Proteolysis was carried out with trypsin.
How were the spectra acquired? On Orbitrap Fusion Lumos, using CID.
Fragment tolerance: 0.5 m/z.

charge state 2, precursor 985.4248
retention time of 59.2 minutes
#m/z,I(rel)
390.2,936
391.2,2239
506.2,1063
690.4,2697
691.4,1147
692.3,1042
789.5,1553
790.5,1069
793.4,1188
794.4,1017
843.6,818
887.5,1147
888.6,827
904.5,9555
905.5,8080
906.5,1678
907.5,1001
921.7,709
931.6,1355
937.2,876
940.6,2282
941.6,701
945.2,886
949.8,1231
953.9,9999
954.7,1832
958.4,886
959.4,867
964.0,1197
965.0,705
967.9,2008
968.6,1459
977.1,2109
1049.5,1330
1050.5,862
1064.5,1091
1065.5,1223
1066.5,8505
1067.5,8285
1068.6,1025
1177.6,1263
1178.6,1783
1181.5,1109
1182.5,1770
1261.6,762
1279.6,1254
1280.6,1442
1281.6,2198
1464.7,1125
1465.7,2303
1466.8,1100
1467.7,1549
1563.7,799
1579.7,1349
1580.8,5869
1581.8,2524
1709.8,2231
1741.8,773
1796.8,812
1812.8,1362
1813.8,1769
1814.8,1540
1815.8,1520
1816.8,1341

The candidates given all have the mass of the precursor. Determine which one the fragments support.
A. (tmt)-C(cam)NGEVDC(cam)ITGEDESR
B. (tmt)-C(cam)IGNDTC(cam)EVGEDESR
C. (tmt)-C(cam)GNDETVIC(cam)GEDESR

Candidate A.

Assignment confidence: 99%
Ion assignments: 391.2 y3 | 506.2 y4 | 793.4 y7 | 906.5 y8 | 1066.5 y9 | 1181.5 y10 | 1280.6 y11 | 1580.8 y14 | 390.2 b1 | 690.4 b4 | 789.5 b5 | 904.5 b6 | 1064.5 b7 | 1177.6 b8 | 1464.7 b11 | 1579.7 b12 | 1049.5 y9-17 | 1563.7 y14-17 | 887.5 b6-17 | 1261.6 b9-17 | 691.4 b4 13C | 888.6 b6-17 13C | 907.5 y8 13C | 1050.5 y9-17 13C | 1581.8 y14 13C